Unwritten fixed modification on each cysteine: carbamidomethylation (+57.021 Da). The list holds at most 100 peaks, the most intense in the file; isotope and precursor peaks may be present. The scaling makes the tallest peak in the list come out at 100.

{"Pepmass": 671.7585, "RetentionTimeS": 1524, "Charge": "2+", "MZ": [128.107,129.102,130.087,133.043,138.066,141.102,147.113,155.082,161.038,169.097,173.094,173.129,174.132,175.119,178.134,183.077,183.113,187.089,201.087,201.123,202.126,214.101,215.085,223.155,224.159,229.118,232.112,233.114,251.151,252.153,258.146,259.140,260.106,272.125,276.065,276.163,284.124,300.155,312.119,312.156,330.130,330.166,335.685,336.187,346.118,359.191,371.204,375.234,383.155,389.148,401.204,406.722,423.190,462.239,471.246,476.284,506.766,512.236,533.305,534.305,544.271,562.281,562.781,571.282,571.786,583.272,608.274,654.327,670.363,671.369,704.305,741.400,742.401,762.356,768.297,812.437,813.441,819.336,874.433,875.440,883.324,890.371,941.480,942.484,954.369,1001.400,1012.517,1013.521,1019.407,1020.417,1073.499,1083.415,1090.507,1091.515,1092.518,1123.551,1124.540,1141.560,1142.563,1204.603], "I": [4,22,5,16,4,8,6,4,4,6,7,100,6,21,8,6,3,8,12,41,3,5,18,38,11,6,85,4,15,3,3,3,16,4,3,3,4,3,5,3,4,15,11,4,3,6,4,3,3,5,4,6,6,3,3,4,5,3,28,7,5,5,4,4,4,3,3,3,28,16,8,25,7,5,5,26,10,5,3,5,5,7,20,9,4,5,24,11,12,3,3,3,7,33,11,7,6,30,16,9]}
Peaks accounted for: y(1) (147.113) | y(3) (423.190) | y(5) (608.274) | y(6) (768.297) | y(7) (883.324) | y(8) (954.369) | y(9) (1083.415) | b(2) (260.106) | b(3) (389.148) | y(1)-H2O (129.102) | y(1)-NH3 (130.087) | y(2)-H2O (258.146) | y(3)-CH4SO (359.191) | y(5)-CH4SO (544.271) | y(6)-CH4SO (704.305) | y(7)-CH4SO (819.336) | y(8)-CH4SO (890.371) | y(9)-CH4SO (1019.407) | a(1) (133.043) | a(2) (232.112) | a(2) iso1 (233.114) | y(9)-CH4SO iso1 (1020.417)
Proposed sequence: CVEADCGQM(ox)EK
Assignment confidence: 99%
Formula: C50H83N15O22S3
Monoisotopic mass: 1341.4999 Da
Matched intensity: 22%
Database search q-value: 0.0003

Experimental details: Proteins were digested with trypsin. Instrument = Q Exactive; fragmentation = HCD.